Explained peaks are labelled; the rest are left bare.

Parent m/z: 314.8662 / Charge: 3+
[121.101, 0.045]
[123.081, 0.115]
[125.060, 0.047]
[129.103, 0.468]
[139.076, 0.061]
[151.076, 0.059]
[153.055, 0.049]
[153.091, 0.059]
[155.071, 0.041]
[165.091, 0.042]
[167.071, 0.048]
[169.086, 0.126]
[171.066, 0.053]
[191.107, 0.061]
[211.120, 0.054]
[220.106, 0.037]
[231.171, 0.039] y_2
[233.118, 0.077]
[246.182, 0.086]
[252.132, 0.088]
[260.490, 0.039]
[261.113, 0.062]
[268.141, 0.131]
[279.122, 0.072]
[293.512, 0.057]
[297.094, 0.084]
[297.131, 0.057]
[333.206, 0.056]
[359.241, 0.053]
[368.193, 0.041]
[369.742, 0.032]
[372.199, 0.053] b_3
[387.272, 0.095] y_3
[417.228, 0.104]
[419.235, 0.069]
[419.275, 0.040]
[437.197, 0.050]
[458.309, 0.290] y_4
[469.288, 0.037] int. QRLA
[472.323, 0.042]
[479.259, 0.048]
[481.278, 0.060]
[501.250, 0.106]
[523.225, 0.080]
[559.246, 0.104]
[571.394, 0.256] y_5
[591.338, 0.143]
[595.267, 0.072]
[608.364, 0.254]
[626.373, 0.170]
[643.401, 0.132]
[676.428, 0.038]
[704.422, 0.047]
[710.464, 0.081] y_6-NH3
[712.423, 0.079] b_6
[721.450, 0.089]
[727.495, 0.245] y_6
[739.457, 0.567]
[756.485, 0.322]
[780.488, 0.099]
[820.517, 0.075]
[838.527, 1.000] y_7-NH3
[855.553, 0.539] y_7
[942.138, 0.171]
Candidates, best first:
  SQRLARLV (near certain)
Molecular formula: C40H75N15O11
Calculated monoisotopic mass: 941.5770 Da
Bonds covered: 6 of 7
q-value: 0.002
Protein: Indoleamine 2,3-dioxygenase 1 (IDO1, P14902)
Protein positions: 75-82
Organism: Homo sapiens
Measured neutral mass: 941.577 Da

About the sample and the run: Species: Homo sapiens. Conditions of this sample: material: lung tumor tissue; clinical group: non-small cell lung carcinoma; extract: MHC class I immunoprecipitation (W6/32), eluted peptides. Enzyme field: none; sample not digested. Spectra were acquired on orbitrap.